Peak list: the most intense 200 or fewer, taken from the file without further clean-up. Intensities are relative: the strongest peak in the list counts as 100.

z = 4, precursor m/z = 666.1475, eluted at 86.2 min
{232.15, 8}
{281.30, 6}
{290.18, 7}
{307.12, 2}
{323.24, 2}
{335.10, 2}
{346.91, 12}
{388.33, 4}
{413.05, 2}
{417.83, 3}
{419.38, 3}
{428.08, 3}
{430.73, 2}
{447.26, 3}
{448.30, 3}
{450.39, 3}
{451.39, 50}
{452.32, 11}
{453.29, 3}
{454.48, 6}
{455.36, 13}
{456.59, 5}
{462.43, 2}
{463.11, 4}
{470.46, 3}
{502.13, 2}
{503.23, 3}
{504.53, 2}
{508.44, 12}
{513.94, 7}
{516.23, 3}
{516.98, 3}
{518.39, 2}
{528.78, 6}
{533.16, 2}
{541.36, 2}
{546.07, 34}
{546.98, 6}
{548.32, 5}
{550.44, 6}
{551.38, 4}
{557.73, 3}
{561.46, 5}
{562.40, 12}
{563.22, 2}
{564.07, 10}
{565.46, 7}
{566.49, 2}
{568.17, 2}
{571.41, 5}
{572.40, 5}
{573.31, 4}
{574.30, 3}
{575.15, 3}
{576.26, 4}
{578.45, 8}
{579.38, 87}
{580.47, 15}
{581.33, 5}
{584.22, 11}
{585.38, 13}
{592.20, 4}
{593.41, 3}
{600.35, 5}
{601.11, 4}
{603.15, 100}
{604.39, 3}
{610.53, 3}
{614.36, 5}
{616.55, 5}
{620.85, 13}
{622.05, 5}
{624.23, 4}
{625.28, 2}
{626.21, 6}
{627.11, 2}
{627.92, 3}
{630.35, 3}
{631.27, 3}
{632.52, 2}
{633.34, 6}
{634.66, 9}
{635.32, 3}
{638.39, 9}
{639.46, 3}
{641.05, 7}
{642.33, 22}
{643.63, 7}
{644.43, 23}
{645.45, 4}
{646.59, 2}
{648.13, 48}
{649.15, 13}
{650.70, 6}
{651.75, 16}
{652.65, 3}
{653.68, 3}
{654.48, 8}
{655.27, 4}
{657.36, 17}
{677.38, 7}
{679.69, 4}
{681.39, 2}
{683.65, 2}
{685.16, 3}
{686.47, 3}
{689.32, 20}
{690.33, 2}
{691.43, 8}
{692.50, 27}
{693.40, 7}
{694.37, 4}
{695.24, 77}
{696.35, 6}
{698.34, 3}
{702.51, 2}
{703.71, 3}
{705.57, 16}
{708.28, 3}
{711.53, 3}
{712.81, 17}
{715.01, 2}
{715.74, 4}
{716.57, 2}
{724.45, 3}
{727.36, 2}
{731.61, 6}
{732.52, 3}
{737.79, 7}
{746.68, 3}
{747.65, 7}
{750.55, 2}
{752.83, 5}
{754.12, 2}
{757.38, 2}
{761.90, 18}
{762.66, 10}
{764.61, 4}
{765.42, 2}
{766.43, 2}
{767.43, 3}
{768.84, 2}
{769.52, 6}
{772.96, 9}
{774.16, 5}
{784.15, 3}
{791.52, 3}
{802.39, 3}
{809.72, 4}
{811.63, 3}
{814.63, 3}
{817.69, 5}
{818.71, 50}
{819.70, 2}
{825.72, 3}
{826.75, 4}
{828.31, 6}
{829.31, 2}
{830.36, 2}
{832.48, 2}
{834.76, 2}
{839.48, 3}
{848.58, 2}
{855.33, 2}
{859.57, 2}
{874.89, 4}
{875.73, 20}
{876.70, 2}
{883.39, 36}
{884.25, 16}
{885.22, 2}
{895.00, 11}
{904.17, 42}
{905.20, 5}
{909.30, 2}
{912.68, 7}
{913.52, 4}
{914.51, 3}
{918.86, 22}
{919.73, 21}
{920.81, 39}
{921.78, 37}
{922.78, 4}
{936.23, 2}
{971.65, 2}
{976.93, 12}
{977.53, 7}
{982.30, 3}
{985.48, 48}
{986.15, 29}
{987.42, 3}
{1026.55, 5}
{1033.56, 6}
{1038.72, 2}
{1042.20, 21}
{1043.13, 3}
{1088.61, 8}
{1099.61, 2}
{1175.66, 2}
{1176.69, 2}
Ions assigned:
451.39,y1
579.38,y2
692.50,y3
346.91,y3(2+)
705.57,b7(2+)
761.90,b8(2+)
818.71,b9(2+)
875.73,b10(2+)
904.17,b11(2+)
985.48,b12(2+)
1042.20,b13(2+)
562.40,y2-NH3
452.32,y1 M+1
563.22,y2-NH3 M+1
580.47,y2 M+1
693.40,y3 M+1
Suggested sequence: (+304.21)-TK(+304.21)EEALELINGYIQK(+304.21)
Confidence in the match: secure
Modifications: a TMTpro tag on the N-terminus, a TMTpro tag on K2 and a TMTpro tag on K15
Cleavages seen: 8 of 14
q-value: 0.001
Species: Homo sapiens
Measured neutral mass: 2660.561 Da
Residues whose order the peaks leave open: T1-E7

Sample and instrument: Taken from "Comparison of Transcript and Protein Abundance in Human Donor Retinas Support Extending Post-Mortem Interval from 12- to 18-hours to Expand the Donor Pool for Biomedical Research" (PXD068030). The sample was sourced from Homo sapiens. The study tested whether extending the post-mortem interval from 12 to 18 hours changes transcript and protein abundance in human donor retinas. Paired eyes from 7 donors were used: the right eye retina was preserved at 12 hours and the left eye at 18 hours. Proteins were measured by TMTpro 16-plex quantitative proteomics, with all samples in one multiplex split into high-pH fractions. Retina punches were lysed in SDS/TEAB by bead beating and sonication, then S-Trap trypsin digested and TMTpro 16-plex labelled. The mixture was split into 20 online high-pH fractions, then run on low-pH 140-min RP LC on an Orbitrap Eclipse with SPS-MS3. Sample conditions: material: retina (macular punch inferior to fovea); mixed in multiplex: post-mortem interval 12 h and 18 h, 7 donors; fraction: high pH fraction 34% acetonitrile. The sample was digested using trypsin. The fragmentation method was CID, and the measurements were made on Orbitrap Eclipse. Low-resolution MS/MS; allow 0.5 m/z on fragment masses.